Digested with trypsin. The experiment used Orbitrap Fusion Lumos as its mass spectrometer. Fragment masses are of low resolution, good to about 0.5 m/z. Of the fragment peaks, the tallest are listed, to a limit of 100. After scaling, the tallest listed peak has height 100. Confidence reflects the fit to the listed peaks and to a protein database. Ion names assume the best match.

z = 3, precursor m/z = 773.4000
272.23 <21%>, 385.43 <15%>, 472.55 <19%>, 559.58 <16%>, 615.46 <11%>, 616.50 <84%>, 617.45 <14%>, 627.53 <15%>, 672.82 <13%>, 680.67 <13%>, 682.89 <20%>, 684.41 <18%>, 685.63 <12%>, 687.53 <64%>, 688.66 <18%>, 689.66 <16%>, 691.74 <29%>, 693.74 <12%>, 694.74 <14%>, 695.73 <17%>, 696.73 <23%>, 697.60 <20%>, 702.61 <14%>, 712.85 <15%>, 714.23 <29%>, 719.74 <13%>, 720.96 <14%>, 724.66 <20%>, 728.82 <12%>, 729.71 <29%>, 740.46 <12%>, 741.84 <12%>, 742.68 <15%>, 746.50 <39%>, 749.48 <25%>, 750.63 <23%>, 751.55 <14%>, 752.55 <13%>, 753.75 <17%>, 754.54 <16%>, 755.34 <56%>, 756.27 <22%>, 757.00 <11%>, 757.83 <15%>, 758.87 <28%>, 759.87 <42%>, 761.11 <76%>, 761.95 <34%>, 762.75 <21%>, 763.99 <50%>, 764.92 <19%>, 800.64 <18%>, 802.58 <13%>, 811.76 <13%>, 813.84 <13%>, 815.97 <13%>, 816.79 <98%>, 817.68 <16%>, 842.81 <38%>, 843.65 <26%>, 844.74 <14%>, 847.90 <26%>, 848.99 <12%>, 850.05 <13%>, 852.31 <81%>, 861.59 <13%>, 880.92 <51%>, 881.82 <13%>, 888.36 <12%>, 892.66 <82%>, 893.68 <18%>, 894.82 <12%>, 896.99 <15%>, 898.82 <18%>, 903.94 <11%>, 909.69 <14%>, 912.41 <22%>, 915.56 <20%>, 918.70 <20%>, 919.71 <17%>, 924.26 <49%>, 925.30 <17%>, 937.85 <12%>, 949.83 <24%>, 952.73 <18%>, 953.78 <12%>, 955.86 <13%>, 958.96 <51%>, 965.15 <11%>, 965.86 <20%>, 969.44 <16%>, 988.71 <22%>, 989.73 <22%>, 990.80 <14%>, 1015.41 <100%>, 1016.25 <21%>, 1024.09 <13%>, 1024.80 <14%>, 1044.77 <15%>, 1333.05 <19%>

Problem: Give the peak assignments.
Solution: 272.23: y2 +PR | 385.43: y3 +L | 472.55: y4 +S | 559.58: y5 +S | 687.53: y7 +AG | 800.64: y8 +L | 714.23: y13^2 | 892.66: b8 | 759.87: b13^2 | 816.79: b14^2 +L | 880.92: b16^2 +AG | 924.26: b17^2 +S | 1024.09: b19^2 +SL | 1015.41: b19-H2O^2 | 616.50: y6 or b6 | 852.31: y15^2 or b15^2 | 688.66: y7 isotope | 893.68: b8 isotope

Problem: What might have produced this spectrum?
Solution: LVGSMQLYPVEDWLAGSSLPR (very high)